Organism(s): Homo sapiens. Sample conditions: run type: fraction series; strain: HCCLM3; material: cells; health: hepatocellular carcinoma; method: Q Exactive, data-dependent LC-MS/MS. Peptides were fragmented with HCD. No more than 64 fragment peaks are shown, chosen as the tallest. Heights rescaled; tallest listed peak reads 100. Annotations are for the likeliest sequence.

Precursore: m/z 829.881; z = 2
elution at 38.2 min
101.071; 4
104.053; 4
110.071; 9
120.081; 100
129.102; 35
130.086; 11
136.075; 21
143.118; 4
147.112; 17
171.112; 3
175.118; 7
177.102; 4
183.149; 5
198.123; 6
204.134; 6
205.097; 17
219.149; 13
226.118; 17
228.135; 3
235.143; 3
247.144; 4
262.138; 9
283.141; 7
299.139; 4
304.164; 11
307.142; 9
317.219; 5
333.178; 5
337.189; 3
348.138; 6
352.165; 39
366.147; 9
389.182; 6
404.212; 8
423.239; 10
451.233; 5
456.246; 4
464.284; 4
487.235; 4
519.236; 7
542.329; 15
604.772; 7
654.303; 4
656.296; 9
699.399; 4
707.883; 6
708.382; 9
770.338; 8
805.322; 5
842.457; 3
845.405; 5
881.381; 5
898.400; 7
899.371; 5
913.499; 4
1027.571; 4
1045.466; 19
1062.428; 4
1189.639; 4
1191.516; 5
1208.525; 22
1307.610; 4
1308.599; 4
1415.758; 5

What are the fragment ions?
| m/z | ion |
|---|---|
| 147.112 | y1 |
| 262.138 | y2 |
| 333.178 | y3 |
| 404.212 | y4 |
| 519.236 | y5 |
| 656.296 | y6 |
| 770.338 | y7 |
| 898.400 | y8 |
| 1045.466 | y9 |
| 1208.525 | y10 |
| 604.772 | y10 2+ |
| 1307.610 | y11 |
| 654.303 | y11 2+ |
| 205.097 | b2 |
| 352.165 | b3 |
| 451.233 | b4 |
| 129.102 | y1-H2O |
| 130.086 | y1-NH3 |
| 881.381 | y8-NH3 |
| 1191.516 | y10-NH3 |
| 177.102 | a2 |
| 423.239 | a4 |
| 219.149 | internal FV-CO |
| 247.144 | internal FV |
| 304.164 | internal GFV |
| 101.071 | immonium Q |
| 110.071 | immonium H |
| 120.081 | immonium F |
| 136.075 | immonium Y |

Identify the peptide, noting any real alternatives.
FGFVYFQNHDAADK, probability 0.99